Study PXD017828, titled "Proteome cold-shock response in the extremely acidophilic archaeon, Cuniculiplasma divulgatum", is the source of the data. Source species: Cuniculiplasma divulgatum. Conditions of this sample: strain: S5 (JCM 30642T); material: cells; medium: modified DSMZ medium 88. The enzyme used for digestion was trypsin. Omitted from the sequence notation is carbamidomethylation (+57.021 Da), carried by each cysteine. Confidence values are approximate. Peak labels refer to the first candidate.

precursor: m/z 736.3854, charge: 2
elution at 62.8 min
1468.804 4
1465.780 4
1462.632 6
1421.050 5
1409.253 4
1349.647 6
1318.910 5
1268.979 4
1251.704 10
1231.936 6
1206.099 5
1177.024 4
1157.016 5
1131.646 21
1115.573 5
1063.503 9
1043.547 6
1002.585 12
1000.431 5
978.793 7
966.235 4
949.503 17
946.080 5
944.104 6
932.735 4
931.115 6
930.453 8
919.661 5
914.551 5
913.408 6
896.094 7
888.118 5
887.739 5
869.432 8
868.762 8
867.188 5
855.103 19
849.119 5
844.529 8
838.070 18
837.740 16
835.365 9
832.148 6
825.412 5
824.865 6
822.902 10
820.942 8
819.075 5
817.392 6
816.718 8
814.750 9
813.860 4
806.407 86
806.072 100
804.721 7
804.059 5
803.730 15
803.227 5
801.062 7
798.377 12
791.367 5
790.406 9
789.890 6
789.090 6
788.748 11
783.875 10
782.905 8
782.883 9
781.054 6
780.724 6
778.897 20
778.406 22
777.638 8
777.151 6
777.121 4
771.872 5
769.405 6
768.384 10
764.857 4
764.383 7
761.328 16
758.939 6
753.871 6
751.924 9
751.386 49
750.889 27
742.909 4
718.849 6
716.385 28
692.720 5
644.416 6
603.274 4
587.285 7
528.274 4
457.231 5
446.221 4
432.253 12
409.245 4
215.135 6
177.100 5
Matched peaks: 409.245 b4 | 778.406 a8 | 806.407 b8 | 949.503 y9
Leading candidate: [-17.0265]-QALLNPEGTIYAAK
Probability correct: 60%